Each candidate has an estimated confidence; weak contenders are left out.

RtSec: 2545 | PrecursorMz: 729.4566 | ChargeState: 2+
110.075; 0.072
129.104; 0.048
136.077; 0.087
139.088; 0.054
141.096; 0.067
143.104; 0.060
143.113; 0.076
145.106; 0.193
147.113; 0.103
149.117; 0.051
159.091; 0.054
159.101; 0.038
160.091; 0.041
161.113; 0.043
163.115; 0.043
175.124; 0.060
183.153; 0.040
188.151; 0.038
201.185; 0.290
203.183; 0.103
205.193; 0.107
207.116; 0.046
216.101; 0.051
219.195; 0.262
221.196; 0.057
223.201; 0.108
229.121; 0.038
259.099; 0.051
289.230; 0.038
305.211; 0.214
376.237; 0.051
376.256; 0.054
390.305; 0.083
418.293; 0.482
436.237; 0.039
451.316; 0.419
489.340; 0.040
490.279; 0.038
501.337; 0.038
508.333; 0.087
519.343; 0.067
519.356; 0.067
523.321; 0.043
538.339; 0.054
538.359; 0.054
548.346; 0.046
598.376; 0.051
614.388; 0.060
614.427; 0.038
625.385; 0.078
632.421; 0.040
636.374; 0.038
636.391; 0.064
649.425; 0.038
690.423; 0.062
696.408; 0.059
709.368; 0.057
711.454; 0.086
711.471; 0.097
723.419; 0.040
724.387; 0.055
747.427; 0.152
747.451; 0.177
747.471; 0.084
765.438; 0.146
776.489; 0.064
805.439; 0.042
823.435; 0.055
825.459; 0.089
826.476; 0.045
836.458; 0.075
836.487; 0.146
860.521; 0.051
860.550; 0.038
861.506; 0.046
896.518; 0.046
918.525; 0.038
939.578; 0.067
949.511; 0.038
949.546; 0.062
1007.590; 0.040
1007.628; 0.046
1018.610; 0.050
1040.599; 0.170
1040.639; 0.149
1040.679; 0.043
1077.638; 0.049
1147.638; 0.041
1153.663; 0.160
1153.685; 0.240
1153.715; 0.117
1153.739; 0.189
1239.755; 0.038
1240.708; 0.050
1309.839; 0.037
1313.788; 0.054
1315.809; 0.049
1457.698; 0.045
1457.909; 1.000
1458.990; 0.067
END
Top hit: (itraq8)-ITIDLFK(itraq8) - 90%
PTMs: an iTRAQ 8-plex tag on the N-terminus and an iTRAQ 8-plex tag on K7; Calculated mass: 1456.9115 Da; Share of listed intensity explained: 33%; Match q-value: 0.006; Protein match: Serpin domain-containing protein (SERPIND1, A0ABI8AET7); Protein's organism: Felis catus; Measured neutral mass: 1456.899 Da
Marked peaks: 305.211 [tag ion]; 390.305 [a1]; 418.293 [b1]; 451.316 [y1]; 501.337 [b2-H2O]; 519.343 [b2]; 598.376 [y2]; 614.427 [b3-H2O]; 632.421 [b3]; 711.471 [y3]; 747.451 [b4]; 860.550 [b5]; 939.578 [y5]; 1007.590 [b6]; 1040.639 [y6]; 1457.909 [precursor]

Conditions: Biological source: Felis catus. Sample details: time: 7 days post-infection. The proteins had been digested by trypsin. Acquisition instrument: TripleTOF 5600.